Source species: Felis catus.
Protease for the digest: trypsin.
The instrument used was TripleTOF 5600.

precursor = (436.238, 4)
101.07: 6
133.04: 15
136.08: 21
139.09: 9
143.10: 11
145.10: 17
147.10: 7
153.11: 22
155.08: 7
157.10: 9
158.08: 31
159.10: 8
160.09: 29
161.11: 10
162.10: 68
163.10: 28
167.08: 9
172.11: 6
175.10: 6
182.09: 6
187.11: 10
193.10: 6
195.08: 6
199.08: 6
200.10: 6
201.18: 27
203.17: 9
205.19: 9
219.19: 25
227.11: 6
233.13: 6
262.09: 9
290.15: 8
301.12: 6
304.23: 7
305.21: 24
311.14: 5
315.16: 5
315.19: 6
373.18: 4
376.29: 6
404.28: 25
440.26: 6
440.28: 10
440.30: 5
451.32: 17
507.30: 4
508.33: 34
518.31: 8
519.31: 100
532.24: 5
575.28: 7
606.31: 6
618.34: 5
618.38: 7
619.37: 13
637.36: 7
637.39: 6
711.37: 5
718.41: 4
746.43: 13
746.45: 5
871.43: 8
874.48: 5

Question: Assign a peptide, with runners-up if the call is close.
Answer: [+304.2054]-VDVQAGAC[+57.0215]EGK[+304.2054]
Match probability: 99%

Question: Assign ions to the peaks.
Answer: Q immonium = 101.07 | int(AGA) = 200.10 | intact tag = 305.21 | a(1) = 376.29 | b(1) = 404.28 | y(1) = 451.32 | y(2) = 508.33 | b(2) = 519.31 | b(3) = 618.38 | y(3)-H2O = 619.37 | y(3) = 637.39 | b(4) = 746.43 | b(6) = 874.48

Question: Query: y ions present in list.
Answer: y1, y2 and y3.

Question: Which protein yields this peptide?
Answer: C4a anaphylatoxin (A0ABI7YU38), residues 664 to 674.

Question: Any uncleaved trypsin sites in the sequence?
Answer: Count: 0.